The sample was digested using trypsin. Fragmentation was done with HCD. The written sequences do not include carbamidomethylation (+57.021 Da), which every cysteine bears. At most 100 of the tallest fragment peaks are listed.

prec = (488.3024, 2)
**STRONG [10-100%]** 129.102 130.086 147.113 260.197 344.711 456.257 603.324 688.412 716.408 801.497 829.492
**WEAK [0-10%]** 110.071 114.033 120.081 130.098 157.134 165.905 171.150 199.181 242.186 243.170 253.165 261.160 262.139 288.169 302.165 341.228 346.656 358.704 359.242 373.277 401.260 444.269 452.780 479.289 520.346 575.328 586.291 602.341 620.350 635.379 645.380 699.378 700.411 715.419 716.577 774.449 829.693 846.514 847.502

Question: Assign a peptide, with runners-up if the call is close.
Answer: ALRDFLLK
Estimated confidence: secure, 99%
Next best: -

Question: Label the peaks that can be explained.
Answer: 120.081 [Imm-F]; 129.102 [y1-H2O]; 130.086 [y1-NH3]; 147.113 [y1]; 157.134 [a2]; 242.186 [y2-H2O]; 243.170 [y2-NH3]; 260.197 [y2]; 261.160 [internal FL]; 302.165 [b5++]; 341.228 [b3]; 358.704 [b6++]; 373.277 [y3]; 444.269 [y7-NH3++]; 452.780 [y7++]; 456.257 [b4]; 479.289 [precursor-H2O++]; 520.346 [y4]; 575.328 [a5]; 586.291 [b5-NH3]; 603.324 [b5]; 635.379 [y5]; 688.412 [a6]; 699.378 [b6-NH3]; 716.408 [b6]; 774.449 [y6-NH3]; 801.497 [a7]; 829.492 [b7]

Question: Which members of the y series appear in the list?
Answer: y1, y2, y3, y4, y5 and y7.

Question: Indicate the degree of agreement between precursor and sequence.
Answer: The error is -1.1 ppm, given a calculated m/z of 488.3029.

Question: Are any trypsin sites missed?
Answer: Yes, 1: after R3.